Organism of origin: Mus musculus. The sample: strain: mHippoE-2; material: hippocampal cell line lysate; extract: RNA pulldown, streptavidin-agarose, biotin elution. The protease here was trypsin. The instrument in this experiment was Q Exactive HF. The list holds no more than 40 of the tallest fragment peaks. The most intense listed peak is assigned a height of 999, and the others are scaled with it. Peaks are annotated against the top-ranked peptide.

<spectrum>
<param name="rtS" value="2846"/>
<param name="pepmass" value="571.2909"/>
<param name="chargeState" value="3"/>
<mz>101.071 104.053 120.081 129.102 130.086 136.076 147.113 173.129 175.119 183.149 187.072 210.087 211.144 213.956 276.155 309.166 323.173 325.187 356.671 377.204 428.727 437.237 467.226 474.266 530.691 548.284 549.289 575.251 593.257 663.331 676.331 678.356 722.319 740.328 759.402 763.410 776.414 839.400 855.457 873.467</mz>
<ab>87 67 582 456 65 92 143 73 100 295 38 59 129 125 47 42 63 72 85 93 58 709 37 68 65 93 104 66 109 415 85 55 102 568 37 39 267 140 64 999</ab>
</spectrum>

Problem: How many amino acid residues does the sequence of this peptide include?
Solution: 15 residues in total.

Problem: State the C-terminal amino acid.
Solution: That is lysine (K).

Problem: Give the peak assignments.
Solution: 147.11 = y1+, 276.16 = y2+, 377.20 = y3+, 549.29 = y5+, 663.33 = y6+, 776.41 = y7+, 873.47 = y8+, 437.24 = y8++, 593.26 = b5+, 740.33 = b6+, 839.40 = b7+, 129.10 = y1-H2O+, 130.09 = y1-NH3+, 855.46 = y8-H2O+, 428.73 = y8-NH3++, 575.25 = b5-H2O+, 676.33 = b6-CH4SO+, 722.32 = b6-H2O+, 183.15 = PL-CO internal, 211.14 = PL internal, 325.19 = PLN internal, 104.05 = M immonium, 120.08 = F immonium

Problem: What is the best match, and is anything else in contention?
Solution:
1. M(+15.99)KETSFVPLNTATEK (firm)

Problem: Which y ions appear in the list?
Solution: y1, y2, y3, y5, y6, y7 and y8.

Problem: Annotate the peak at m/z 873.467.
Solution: Identity of m/z 873.467: y8+ - the last 8 residues (PLNTATEK), charge 1+.

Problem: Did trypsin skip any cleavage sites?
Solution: Missed cleavages: 1; C-terminal to K2.

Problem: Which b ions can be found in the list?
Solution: b5, b6 and b7.